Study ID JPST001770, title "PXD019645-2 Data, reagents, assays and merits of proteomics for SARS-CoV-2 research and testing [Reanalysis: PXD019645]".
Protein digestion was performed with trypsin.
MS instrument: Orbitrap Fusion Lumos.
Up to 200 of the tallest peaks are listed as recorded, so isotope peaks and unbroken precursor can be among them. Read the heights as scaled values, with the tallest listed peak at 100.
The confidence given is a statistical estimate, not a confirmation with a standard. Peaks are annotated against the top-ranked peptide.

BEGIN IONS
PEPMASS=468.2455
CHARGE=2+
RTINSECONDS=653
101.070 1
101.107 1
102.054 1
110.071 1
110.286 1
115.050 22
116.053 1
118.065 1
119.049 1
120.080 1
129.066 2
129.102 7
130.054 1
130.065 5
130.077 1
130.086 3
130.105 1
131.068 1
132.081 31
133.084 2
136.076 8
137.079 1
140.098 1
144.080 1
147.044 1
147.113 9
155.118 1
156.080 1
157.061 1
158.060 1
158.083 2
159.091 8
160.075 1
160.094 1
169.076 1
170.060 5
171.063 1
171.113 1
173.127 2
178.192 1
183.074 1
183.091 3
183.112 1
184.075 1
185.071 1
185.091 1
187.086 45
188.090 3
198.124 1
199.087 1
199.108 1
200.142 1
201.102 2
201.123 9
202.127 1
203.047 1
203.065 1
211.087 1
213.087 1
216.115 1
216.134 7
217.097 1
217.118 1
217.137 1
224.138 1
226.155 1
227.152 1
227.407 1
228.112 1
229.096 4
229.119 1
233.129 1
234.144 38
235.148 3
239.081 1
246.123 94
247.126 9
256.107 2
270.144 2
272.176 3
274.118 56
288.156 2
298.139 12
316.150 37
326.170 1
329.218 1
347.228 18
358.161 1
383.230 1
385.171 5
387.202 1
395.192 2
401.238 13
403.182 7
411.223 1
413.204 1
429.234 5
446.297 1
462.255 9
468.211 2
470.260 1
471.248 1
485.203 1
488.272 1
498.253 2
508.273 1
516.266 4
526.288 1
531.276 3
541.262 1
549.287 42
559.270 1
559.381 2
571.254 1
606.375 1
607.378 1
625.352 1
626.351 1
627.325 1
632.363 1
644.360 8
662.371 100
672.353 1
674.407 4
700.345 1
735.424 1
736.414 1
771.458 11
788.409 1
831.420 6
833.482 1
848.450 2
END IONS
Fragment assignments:
mz,ion
147.113,y1+
234.144,y2+
347.228,y3+
462.255,y4+
549.287,y5+
662.371,y6+
848.450,y7+
274.118,b2+
387.202,b3+
129.102,y1-H2O+
130.086,y1-NH3+
216.134,y2-H2O+
217.118,y2-NH3+
329.218,y3-H2O+
531.276,y5-H2O+
644.360,y6-H2O+
831.420,y7-NH3+
256.107,b2-H2O+
571.254,b5-H2O+
246.123,a2+
173.127,internal LS-CO
183.112,internal LS-H2O
201.123,internal LS
203.065,internal SD
229.119,internal DI
298.139,internal LSD-H2O
316.150,internal LSD
403.182,internal SDIS
429.234,internal LSDI
101.107,imm K
159.091,imm W
160.094,imm W isotope
202.127,internal LS isotope
217.137,y2-H2O+ isotope
235.148,y2+ isotope
247.126,a2+ isotope
Best hit: SWLSDISK (low, 50%) / SWISDISK (low, 50%)
These differ only by I and L, which have the same mass.
Observed mass: 934.476 Da